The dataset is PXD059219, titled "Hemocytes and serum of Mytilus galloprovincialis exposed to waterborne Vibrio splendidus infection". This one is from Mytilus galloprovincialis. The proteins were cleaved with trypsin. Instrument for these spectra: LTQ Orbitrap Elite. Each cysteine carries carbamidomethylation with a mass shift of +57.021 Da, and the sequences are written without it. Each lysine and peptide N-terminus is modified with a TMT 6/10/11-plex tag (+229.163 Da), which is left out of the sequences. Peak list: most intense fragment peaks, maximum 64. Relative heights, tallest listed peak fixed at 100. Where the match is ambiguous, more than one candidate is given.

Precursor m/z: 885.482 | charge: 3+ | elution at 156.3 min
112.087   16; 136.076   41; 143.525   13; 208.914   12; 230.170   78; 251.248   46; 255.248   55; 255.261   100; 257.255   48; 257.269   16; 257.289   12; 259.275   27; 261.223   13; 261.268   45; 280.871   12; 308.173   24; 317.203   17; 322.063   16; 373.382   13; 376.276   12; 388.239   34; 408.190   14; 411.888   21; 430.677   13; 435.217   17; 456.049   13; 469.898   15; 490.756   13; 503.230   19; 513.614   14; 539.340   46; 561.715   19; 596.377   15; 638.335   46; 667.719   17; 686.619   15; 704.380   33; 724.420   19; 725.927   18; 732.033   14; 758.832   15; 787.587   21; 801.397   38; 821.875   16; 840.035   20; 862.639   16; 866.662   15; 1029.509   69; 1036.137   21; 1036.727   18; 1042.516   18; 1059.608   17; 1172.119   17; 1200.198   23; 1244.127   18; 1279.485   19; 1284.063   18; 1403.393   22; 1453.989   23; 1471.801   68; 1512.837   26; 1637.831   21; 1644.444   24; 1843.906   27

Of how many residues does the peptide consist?
Residue count: 18.

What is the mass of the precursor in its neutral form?
In daltons, 2653.424, from (m/z − 1.00728) × 3.

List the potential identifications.
SAYSYIDLPAREPFYLYK
Certainty: confident
Also possible: nothing close

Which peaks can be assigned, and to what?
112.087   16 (immonium R-NH3); 136.076   41 (immonium Y); 143.525   13 (?); 208.914   12 (?); 230.170   78 (whole tag); 251.248   46 (?); 255.248   55 (?); 255.261   100 (?); 257.255   48 (?); 257.269   16 (?); 257.289   12 (?); 259.275   27 (?); 261.223   13 (?); 261.268   45 (?); 280.871   12 (?); 308.173   24 (?); 317.203   17 (b1); 322.063   16 (?); 373.382   13 (?); 376.276   12 (y1); 388.239   34 (b2); 408.190   14 (internal PFY); 411.888   21 (?); 430.677   13 (?); 435.217   17 (?); 456.049   13 (?); 469.898   15 (?); 490.756   13 (?); 503.230   19 (?); 513.614   14 (?); 539.340   46 (y2); 561.715   19 (?); 596.377   15 (?); 638.335   46 (b4); 667.719   17 (?); 686.619   15 (?); 704.380   33 (?); 724.420   19 (?); 725.927   18 (?); 732.033   14 (?); 758.832   15 (?); 787.587   21 (?); 801.397   38 (b5); 821.875   16 (?); 840.035   20 (?); 862.639   16 (?); 866.662   15 (?); 1029.509   69 (b7); 1036.137   21 (?); 1036.727   18 (?); 1042.516   18 (?); 1059.608   17 (y6); 1172.119   17 (?); 1200.198   23 (?); 1244.127   18 (?); 1279.485   19 (?); 1284.063   18 (?); 1403.393   22 (?); 1453.989   23 (?); 1471.801   68 (?); 1512.837   26 (y10); 1637.831   21 (?); 1644.444   24 (?); 1843.906   27 (?)